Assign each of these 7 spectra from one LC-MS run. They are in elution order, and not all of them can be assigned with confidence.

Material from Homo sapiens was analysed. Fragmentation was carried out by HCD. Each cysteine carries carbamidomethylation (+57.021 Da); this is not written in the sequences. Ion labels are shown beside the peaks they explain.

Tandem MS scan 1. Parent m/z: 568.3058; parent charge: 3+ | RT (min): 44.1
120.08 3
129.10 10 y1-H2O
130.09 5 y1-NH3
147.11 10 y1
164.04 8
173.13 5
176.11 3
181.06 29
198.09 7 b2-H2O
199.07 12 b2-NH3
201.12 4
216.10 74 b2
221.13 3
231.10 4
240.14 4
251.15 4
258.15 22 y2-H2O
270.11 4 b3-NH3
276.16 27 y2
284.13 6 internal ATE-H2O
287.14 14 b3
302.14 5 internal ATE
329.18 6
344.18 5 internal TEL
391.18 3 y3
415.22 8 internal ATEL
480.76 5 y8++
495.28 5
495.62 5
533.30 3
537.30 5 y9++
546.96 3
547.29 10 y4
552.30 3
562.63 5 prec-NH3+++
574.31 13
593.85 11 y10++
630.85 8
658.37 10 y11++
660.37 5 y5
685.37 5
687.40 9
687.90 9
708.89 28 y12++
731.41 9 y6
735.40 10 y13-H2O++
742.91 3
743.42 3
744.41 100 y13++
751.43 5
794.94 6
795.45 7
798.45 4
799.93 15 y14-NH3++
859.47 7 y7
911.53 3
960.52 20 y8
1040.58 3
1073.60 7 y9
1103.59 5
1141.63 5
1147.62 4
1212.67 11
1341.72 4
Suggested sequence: SQATELITQALRDEK
Estimated confidence: almost certain, 99%
Bonds covered: 13 of 14 | Organism: Homo sapiens | Observed mass: 1701.896 Da

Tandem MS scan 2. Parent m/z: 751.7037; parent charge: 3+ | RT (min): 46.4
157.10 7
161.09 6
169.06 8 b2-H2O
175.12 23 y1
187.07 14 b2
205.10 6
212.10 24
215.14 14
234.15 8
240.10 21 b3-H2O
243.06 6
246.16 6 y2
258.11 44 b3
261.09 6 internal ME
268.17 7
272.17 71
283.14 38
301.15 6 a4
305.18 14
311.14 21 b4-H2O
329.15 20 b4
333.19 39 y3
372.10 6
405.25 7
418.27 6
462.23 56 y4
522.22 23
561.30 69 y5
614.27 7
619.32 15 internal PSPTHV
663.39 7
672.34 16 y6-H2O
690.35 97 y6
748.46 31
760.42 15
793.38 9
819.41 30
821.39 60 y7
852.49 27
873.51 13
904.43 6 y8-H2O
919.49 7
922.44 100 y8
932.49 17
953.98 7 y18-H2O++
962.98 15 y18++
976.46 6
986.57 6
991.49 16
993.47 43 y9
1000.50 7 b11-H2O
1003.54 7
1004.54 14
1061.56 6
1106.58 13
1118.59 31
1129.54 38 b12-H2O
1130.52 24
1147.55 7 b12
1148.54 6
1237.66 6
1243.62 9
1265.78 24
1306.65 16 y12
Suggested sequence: EGAAPSPTHVAELATMEVESAR
Estimated confidence: almost certain, 99%
Bonds covered: 14 of 21 | Organism: Homo sapiens | Observed mass: 2252.089 Da

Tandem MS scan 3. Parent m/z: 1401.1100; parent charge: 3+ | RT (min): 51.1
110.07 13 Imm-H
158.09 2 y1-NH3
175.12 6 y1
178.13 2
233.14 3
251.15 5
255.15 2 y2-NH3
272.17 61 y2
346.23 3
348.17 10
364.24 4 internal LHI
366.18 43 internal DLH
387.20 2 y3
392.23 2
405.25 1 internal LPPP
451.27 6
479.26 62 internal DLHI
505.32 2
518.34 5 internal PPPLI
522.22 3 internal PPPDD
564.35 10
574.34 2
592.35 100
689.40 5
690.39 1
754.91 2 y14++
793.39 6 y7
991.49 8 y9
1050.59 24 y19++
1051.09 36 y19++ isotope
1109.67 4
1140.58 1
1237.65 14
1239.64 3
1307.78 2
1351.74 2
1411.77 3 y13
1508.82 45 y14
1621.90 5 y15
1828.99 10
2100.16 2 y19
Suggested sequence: LKEFFRGGEVTRPLEVSRDLHILPPPLIPTPPPDDPR
Estimated confidence: highly likely, 90%
Bonds covered: 9 of 36 | Organism: Homo sapiens | Observed mass: 4200.308 Da

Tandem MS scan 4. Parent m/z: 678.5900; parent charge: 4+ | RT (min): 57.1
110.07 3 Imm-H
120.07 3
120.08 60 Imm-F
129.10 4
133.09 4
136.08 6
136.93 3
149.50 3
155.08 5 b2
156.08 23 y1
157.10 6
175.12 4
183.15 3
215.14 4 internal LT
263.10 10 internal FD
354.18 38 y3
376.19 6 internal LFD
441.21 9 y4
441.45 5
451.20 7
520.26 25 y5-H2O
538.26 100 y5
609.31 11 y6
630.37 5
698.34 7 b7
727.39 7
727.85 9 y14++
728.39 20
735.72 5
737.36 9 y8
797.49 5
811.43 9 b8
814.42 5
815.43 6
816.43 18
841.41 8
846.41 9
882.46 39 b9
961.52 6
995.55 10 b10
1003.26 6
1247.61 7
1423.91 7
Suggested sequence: GPLTEAELALFDPFSKEEGAAPSPTH
Estimated confidence: highly likely, 90%
Bonds covered: 12 of 25 | Organism: Homo sapiens | Observed mass: 2710.331 Da

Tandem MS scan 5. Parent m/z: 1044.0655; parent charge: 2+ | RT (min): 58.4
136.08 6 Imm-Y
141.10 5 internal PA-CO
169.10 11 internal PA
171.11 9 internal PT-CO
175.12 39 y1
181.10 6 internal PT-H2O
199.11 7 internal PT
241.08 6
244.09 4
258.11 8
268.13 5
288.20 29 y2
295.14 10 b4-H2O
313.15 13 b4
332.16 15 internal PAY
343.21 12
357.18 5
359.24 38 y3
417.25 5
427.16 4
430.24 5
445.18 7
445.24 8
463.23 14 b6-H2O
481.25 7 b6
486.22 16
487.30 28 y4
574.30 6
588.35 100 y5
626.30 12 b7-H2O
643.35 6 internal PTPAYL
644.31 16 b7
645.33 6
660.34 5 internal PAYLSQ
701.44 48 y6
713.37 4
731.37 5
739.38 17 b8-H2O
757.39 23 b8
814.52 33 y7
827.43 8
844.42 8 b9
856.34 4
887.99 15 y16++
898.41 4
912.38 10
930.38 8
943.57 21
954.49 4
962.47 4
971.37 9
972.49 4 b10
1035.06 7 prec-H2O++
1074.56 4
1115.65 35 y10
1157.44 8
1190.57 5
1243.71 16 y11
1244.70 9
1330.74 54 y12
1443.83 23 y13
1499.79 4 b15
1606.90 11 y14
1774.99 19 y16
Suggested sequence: GGPTPAYLSQATELITQALR
Estimated confidence: almost certain, 99%
Bonds covered: 13 of 19 | Organism: Homo sapiens | Observed mass: 2086.116 Da

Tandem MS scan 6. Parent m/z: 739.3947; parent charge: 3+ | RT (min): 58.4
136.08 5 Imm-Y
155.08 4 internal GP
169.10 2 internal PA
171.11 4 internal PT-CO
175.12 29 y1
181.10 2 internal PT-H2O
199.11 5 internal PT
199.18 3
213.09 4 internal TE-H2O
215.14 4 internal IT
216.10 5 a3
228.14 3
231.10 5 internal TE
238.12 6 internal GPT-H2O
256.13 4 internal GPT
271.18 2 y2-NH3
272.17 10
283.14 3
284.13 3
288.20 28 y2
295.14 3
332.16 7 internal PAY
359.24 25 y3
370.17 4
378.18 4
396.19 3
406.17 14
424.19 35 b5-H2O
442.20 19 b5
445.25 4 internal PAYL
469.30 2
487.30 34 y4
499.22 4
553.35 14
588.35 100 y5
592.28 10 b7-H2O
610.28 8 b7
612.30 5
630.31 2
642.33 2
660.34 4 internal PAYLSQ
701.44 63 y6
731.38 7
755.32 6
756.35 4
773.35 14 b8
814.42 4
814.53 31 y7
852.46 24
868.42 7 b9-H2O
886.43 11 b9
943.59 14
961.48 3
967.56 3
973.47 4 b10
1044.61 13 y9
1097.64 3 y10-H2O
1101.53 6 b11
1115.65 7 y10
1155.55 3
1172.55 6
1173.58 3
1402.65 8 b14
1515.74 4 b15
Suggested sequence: EGGPTPAYLSQATELITQALR
Estimated confidence: almost certain, 99%
Bonds covered: 14 of 20 | Organism: Homo sapiens | Observed mass: 2215.162 Da

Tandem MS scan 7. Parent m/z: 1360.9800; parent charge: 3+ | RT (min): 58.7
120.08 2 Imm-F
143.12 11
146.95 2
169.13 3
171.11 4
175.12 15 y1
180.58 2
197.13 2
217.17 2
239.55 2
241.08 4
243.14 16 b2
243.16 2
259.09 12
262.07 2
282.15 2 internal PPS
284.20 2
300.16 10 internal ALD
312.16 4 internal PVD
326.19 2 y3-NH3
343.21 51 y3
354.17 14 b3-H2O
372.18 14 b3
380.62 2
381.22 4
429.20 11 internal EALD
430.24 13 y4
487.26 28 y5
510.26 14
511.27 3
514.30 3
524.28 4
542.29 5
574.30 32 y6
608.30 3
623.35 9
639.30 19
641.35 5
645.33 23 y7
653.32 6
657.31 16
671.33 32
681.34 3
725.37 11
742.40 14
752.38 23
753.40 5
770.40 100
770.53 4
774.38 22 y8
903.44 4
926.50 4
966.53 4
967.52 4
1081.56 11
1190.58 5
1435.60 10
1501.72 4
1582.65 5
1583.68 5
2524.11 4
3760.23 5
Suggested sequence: LEELEVPVDPPPSSPAQEALDLLFNCESTEEASGSPAR
Estimated confidence: about even, 60%
Observed mass: 4079.918 Da